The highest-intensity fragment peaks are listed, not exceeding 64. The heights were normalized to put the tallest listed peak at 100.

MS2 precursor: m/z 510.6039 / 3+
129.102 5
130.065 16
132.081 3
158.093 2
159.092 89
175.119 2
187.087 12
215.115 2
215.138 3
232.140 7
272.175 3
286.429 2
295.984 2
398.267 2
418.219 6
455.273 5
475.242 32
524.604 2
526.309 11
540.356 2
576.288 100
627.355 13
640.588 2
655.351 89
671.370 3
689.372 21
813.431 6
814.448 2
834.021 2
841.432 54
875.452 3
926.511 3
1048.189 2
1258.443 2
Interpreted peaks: y1 +R 175.12; y2 +G 232.14; y3 +W 418.22; y4 +G 475.24; y5 +T 576.29; y6 +I 689.37; y7 +W 875.45; b5 455.27; b6 +A 526.31; b7 +E 655.35; b8 +W 841.43; y1-NH3 158.09; y2-NH3 215.12; a7 627.36; a8 813.43; internal IT 215.14; imm(W) 159.09
Call: RAIGGAEWITGWGR (prob. 99%)
Modifications: none | Calculated mass: 1528.7899 Da | Mass error: -0.0 ppm | Cleavages seen: 9 of 13 | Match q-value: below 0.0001 | Taxon: Nitrososphaera viennensis | Precursor neutral mass: 1528.790 Da | Residues the ladder does not order: R1-G5

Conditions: The sample comes from Nitrososphaera viennensis EN76. The sample: strain: EN76; material: cells; treatment: copper limitation (TETA chelator); time: 13 days; extract: TRIzol protein extract. The enzyme used for digestion was trypsin. The mass spectrometer was Q Exactive Plus. Note that fragments of known charge are reported as if singly charged.